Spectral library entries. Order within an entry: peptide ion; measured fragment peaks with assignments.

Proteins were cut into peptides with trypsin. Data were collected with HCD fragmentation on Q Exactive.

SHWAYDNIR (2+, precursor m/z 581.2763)
(84.045,0.033)
(84.081,0.157)
(86.097,0.312) <Imm-L/I>
(87.056,0.024) <Imm-N>
(91.058,0.036)
(91.926,0.024)
(102.055,0.032)
(104.162,0.022)
(110.072,0.270) <Imm-H>
(120.081,0.033)
(122.071,0.026)
(129.102,0.161)
(130.086,0.064)
(136.076,0.042) <Imm-Y>
(138.066,0.022)
(147.113,0.096)
(152.082,0.070)
(158.092,0.026) <y1-NH3>
(159.092,0.041) <Imm-W>
(166.061,0.086)
(167.055,0.046)
(167.093,0.082)
(173.128,0.043)
(175.119,0.136) <y1>
(179.093,0.068)
(180.076,0.031)
(185.165,0.137)
(190.061,0.022)
(195.088,0.091)
(197.103,0.219) <a2>
(200.139,0.022)
(207.088,0.078) <b2-H2O>
(208.072,0.217)
(213.159,0.030)
(225.098,1.000) <b2>
(227.175,0.024)
(240.134,0.021)
(244.165,0.024)
(258.145,0.029)
(264.109,0.024)
(296.150,0.024) <int(HW-CO)>
(324.145,0.030) <int(HW)>
(385.219,0.025) <y3-NH3>
(402.245,0.158) <y3>
(411.177,0.136) <b3>
(468.773,0.047)
(475.750,0.039)
(477.001,0.022)
(480.743,0.067)
(517.274,0.024) <y4>
(532.292,0.026)
(537.760,0.031) <y8++>
(538.261,0.033) <y8++ isotope>
(593.328,0.024)
(660.356,0.024)
(680.335,0.102) <y5>
(751.373,0.313) <y6>
(777.364,0.028)
(786.404,0.022)
(787.411,0.041)
(823.421,0.044)
(920.426,0.021) <y7-NH3>
(937.452,0.526) <y7>
(950.493,0.071)
How sure: 0.99

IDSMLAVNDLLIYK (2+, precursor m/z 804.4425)
(120.081,0.580)
(129.102,0.498) <y1-H2O>
(130.086,0.178) <y1-NH3>
(136.076,0.740) <Imm-Y>
(143.081,0.141)
(143.118,0.166) <int(AV-CO)>
(147.113,0.444) <y1>
(157.133,0.153) <int(LA-CO)>
(169.133,0.124)
(171.113,0.180) <int(AV)>
(173.128,0.155)
(175.119,0.281)
(183.113,0.189)
(183.149,0.134)
(185.128,0.148) <int(LA)>
(187.144,0.161)
(191.085,0.161) <int(SM-CO)>
(197.128,0.271)
(199.180,0.145) <int(LL-CO)>
(201.123,0.495) <a2>
(211.144,0.150)
(215.139,0.550)
(217.137,0.126)
(219.080,0.330) <int(SM)>
(225.123,0.141)
(227.175,0.208) <int(LL)>
(229.118,0.838) <b2>
(243.134,0.269)
(248.160,0.139)
(249.159,0.173)
(298.139,0.456) <b3-H2O>
(310.176,0.494) <y2>
(316.096,0.337) <int(DSM-H2O)>
(316.150,1.000) <b3>
(329.145,0.140) <int(VND)>
(332.163,0.170) <int(SML)>
(334.106,0.365) <int(DSM)>
(342.202,0.156) <int(DLL)>
(343.161,0.412) <int(NDL)>
(353.182,0.256)
(354.166,0.151)
(371.192,0.172)
(372.174,0.155)
(401.186,0.130)
(423.259,0.268) <y3>
(429.180,0.169) <b4-H2O>
(442.229,0.139) <int(VNDL)>
(447.191,0.356) <b4>
(456.245,0.300) <int(NDLL)>
(513.267,0.190)
(518.227,0.206)
(536.344,0.182) <y4>
(555.313,0.155)
(569.328,0.123)
(626.350,0.294)
(649.429,0.148) <y5>
(739.431,0.143)
(760.400,0.206)
(878.504,0.321) <y7>
(977.574,0.423) <y8>
(1037.537,0.182)
(1048.608,0.654) <y9>
(1136.603,0.165)
(1161.694,0.314) <y10>
How sure: 0.99

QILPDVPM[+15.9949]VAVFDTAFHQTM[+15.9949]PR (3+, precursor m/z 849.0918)
(181.097,0.128)
(185.092,0.094)
(196.144,0.279)
(197.128,0.358)
(199.107,0.087)
(213.087,0.700)
(214.155,1.000) <a2>
(224.139,0.286) <b2-H2O>
(225.123,0.085) <b2-NH3>
(227.102,0.337)
(242.150,0.712) <b2>
(245.095,0.546)
(272.171,0.137) <y2>
(280.165,0.094)
(284.160,0.148)
(312.155,0.285) <int(PDV)>
(316.168,0.090)
(326.171,0.316) <int(LPD)>
(337.223,0.247) <b3-H2O>
(338.207,0.099) <b3-NH3>
(344.163,0.369) <int(VPM[+15.9949])>
(351.202,0.128)
(355.233,0.263) <b3>
(397.244,0.094)
(415.200,0.249) <int(PM[+15.9949]VA)>
(450.270,0.087)
(514.269,0.158) <int(PM[+15.9949]VAV)>
(520.254,0.085) <y4>
(556.242,0.074) <int(PDVPM[+15.9949])>
(584.314,0.089) <y5-CH4SO>
(627.304,0.073)
(627.632,0.104)
(646.634,0.075)
(648.314,0.142) <y5>
(648.371,0.081) <b6-H2O>
(721.375,0.107) <y6-CH4SO>
(769.367,0.089)
(785.371,0.163) <y6>
(828.446,0.116)
(868.442,0.089) <y7-CH4SO>
(876.446,0.120)
(908.445,0.374) <y16-CH4SO++>
(932.439,0.147) <y7>
(937.448,0.159)
(940.444,0.259) <y16++>
(940.946,0.330) <y16++ isotope>
(969.446,0.151)
(1003.476,0.086) <y8>
(1040.528,0.113) <y9-CH4SO>
(1064.018,0.105) <y19-CH4SO++>
(1064.520,0.152) <y19-CH4SO++ isotope>
(1096.018,0.076) <y19++>
(1096.520,0.115) <y19++ isotope>
(1104.523,0.132) <y9>
(1155.554,0.133) <y10-CH4SO>
(1219.551,0.135) <y10>
(1302.622,0.241) <y11-CH4SO>
(1366.620,0.287) <y11>
(1401.693,0.147) <y12-CH4SO>
(1465.688,0.151) <y12>
(1472.729,0.171) <y13-CH4SO>
(1536.726,0.142) <y13>
(1537.728,0.163) <y13 isotope>
(1571.796,0.072) <y14-CH4SO>
How sure: 0.99

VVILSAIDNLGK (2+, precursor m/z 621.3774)
(86.097,1.000) <Imm-L/I>
(91.925,0.044)
(101.071,0.023)
(104.053,0.038)
(110.071,0.069)
(120.081,0.110)
(129.102,0.093) <y1-H2O>
(130.086,0.036) <y1-NH3>
(131.081,0.022) <int(SA-CO)>
(136.076,0.066)
(143.118,0.034) <int(LG-CO)>
(147.113,0.100) <y1>
(157.097,0.048)
(159.076,0.022) <int(SA)>
(159.091,0.027)
(171.113,0.036) <int(LG)>
(171.149,0.814) <a2>
(185.165,0.158) <int(VI-CO)>
(199.144,0.990) <b2>
(199.180,0.255) <int(IL-CO)>
(201.123,0.043) <int(LS)>
(204.134,0.102) <y2>
(205.100,0.029)
(213.159,0.103) <int(VI)>
(215.139,0.033)
(227.175,0.093) <int(IL)>
(230.077,0.032) <int(DN)>
(254.150,0.051) <int(LSA-H2O)>
(267.206,0.065)
(272.160,0.039) <int(LSA)>
(294.181,0.050)
(296.196,0.022)
(312.228,0.262) <b3>
(317.218,0.086) <y3>
(326.244,0.026) <int(VIL)>
(343.161,0.062) <int(IDN)>
(348.122,0.027)
(367.233,0.023)
(385.244,0.024) <int(ILSA)>
(387.187,0.024) <int(SAID)>
(391.160,0.025)
(414.234,0.027) <y4-NH3>
(431.261,0.135) <y4>
(483.218,0.036)
(484.205,0.035)
(501.229,0.027)
(527.282,0.026)
(529.261,0.030) <y5-NH3>
(546.287,0.126) <y5>
(596.302,0.028)
(597.284,0.043)
(614.313,0.053)
(651.308,0.049)
(659.371,0.115) <y6>
(668.372,0.022)
(727.397,0.029)
(730.409,0.114) <y7>
(750.377,0.044)
(783.400,0.046)
(800.417,0.024) <y8-NH3>
(817.440,0.467) <y8>
(849.446,0.026)
(930.524,0.247) <y9>
(1043.610,0.161) <y10>
How sure: 0.99

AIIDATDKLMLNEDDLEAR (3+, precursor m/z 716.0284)
(157.133,1.000) <a2>
(159.076,0.040) <int(DA-CO)>
(175.119,0.151) <y1>
(183.113,0.045)
(185.128,0.529) <b2>
(187.071,0.078) <int(DA)>
(199.180,0.055)
(201.123,0.107) <int(ID-CO)>
(203.118,0.064)
(215.139,0.060)
(226.118,0.112)
(229.118,0.205) <int(ID)>
(244.092,0.042) <int(NE)>
(244.129,0.139) <int(DK)>
(246.156,0.350) <y2>
(251.121,0.066)
(270.108,0.063) <int(DAT-H2O)>
(279.116,0.038)
(288.119,0.067) <int(DAT)>
(298.212,0.041) <b3>
(300.155,0.095) <int(IDA)>
(327.166,0.055) <int(TDK-H2O)>
(345.176,0.065) <int(TDK)>
(371.192,0.067)
(375.198,0.116) <y3>
(403.145,0.063) <int(DATD)>
(413.239,0.051) <b4>
(458.260,0.062) <int(TDKL)>
(488.282,0.299) <y4>
(516.230,0.059)
(529.298,0.067)
(531.240,0.046)
(603.309,0.264) <y5>
(626.313,0.085)
(644.324,0.172)
(660.338,0.040)
(718.335,0.279) <y6>
(723.865,0.077) <y12++>
(739.398,0.057)
(757.409,0.095)
(775.365,0.061)
(781.879,0.039)
(829.365,0.039) <y7-H2O>
(831.901,0.043) <y14++>
(832.404,0.049) <y14++ isotope>
(847.378,0.242) <y7>
(867.422,0.088) <y15++>
(888.448,0.083)
(916.424,0.043) <y16-NH3++>
(924.935,0.138) <y16++>
(925.436,0.195) <y16++ isotope>
(941.529,0.104) <b9>
(944.394,0.082) <y8-NH3>
(954.476,0.070)
(961.421,0.458) <y8>
(972.970,0.042) <y17-NH3++>
(981.478,0.098) <y17++>
(981.978,0.160) <y17++ isotope>
(1072.570,0.067) <b10>
(1074.503,0.384) <y9>
(1154.593,0.049)
(1188.521,0.057) <y10-NH3>
(1205.545,0.486) <y10>
(1318.630,0.291) <y11>
How sure: 0.99

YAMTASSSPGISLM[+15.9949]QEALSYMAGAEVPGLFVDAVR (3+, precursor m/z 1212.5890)
(251.102,0.029) <int(SY)>
(258.108,0.038) <int(QE)>
(268.165,0.068) <int(PGI)>
(276.101,0.033) <int(M[+15.9949]Q)>
(286.121,0.029) <int(AMT-H2O)>
(295.111,0.022) <int(YM)>
(304.131,0.027) <int(AMT)>
(329.145,0.074) <int(QEA)>
(345.224,0.239) <y3>
(357.157,0.025)
(389.183,0.048) <int(LM[+15.9949]Q)>
(414.270,0.060)
(460.186,0.021)
(460.250,0.043) <y4>
(467.195,0.032) <b4>
(476.181,0.037) <int(M[+15.9949]QEA)>
(476.215,0.030) <int(SLM[+15.9949]Q)>
(487.276,0.024) <y9++>
(510.238,0.023) <a5>
(520.223,0.028) <b5-H2O>
(538.233,0.036) <b5>
(559.320,0.040) <y5>
(589.259,0.024)
(605.260,0.021)
(607.256,0.035) <b6-H2O>
(625.265,0.026) <b6>
(658.285,0.032)
(676.276,0.038)
(706.388,0.070) <y6>
(743.374,0.027)
(763.307,0.057)
(771.370,0.021)
(781.316,0.088) <b8-H2O>
(799.329,0.059) <b8>
(836.375,0.028)
(871.893,0.021)
(872.418,0.052)
(876.490,0.047) <y8>
(943.453,0.053)
(956.521,0.031) <y9-NH3>
(973.546,1.000) <y9>
(1030.469,0.027)
(1048.477,0.038) <b11-H2O>
(1056.537,0.033)
(1066.484,0.061) <b11>
(1072.617,0.156) <y10>
(1073.617,0.164) <y10 isotope>
(1125.561,0.042)
(1143.575,0.036)
(1153.510,0.022) <b12>
(1201.655,0.197) <y11>
(1204.549,0.028)
(1248.586,0.026) <b13-H2O>
(1272.695,0.096) <y12>
(1329.716,0.294) <y13>
(1400.754,0.153) <y14>
(1421.695,0.025)
(1509.717,0.022)
(1531.795,0.088) <y15>
(1532.797,0.093) <y15 isotope>
(1694.849,0.025) <y16>
(1695.865,0.040) <y16 isotope>
(1781.880,0.037) <y17>
(1782.890,0.070) <y17 isotope>
How sure: 0.99